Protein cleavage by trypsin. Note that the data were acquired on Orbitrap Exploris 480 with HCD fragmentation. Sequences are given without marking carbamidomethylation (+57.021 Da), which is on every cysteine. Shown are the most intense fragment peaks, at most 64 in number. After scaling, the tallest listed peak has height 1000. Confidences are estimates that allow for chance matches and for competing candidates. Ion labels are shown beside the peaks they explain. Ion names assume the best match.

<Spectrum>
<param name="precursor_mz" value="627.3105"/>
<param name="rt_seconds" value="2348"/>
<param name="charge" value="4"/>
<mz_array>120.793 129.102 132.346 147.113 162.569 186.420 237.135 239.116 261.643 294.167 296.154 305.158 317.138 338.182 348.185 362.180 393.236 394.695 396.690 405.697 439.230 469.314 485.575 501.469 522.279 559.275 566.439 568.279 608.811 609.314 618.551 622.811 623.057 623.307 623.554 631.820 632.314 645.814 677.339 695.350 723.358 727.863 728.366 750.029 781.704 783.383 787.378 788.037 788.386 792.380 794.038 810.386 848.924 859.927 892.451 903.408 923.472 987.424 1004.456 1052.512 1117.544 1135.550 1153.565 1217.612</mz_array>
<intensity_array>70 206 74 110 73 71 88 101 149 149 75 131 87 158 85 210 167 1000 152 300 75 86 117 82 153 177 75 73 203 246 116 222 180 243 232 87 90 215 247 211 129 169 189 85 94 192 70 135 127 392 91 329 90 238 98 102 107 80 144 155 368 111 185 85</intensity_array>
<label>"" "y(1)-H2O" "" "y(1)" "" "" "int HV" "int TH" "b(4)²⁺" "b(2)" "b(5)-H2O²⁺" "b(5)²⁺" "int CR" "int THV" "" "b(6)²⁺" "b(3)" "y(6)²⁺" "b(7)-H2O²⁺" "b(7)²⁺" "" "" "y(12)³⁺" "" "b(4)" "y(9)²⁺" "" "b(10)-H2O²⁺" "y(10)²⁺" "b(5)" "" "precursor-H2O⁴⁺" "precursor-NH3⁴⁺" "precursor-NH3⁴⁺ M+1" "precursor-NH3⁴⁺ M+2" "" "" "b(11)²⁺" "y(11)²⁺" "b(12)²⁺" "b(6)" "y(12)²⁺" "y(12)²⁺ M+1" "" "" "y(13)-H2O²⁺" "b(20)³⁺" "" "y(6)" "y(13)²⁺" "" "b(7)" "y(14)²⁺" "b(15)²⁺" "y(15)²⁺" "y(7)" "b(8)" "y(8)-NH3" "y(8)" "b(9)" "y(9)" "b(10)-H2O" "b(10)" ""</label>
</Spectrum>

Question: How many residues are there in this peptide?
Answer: It contains 21 residues.

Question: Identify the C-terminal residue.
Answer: Lysine (K)

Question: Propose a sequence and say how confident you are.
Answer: RHVESNSLETHVLTDCRPNNK
Reliability: almost certain